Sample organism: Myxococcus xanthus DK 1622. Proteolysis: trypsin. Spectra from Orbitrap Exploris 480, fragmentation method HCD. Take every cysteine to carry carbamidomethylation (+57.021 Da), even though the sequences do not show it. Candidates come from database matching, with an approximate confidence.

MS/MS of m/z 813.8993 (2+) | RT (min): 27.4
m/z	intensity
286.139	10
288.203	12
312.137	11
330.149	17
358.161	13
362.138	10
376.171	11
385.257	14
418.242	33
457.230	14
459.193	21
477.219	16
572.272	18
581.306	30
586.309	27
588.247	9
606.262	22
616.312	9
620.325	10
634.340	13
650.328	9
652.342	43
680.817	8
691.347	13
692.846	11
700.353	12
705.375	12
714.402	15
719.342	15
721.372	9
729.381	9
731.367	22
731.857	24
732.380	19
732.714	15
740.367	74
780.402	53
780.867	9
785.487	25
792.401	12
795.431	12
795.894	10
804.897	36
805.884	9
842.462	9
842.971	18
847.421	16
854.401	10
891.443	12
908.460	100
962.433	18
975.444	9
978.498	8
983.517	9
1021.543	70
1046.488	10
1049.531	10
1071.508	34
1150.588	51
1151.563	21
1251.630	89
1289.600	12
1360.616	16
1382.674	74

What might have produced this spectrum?
FPMTEIQQAYSVGR (near certain)

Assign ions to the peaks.
- 312.137: int(PMT-H2O)
- 330.149: int(PMT)
- 358.161: b3-H2O
- 362.138: int(MTE)
- 376.171: b3
- 418.242: y4
- 459.193: int(PMTE)
- 477.219: b4
- 572.272: int(PMTEI)
- 581.306: y5
- 588.247: b5-H2O
- 606.262: b5
- 652.342: y6
- 691.347: a6
- 719.342: b6
- 731.367: y13-H2O²⁺
- 731.857: y13-NH3²⁺
- 740.367: y13²⁺
- 780.402: y7
- 804.897: parent-H2O²⁺
- 891.443: y8-NH3
- 908.460: y8
- 1021.543: y9
- 1046.488: b9
- 1150.588: y10
- 1251.630: y11
- 1382.674: y12

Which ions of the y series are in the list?
y4, y5, y6, y7, y8, y9, y10, y11, y12 and y13.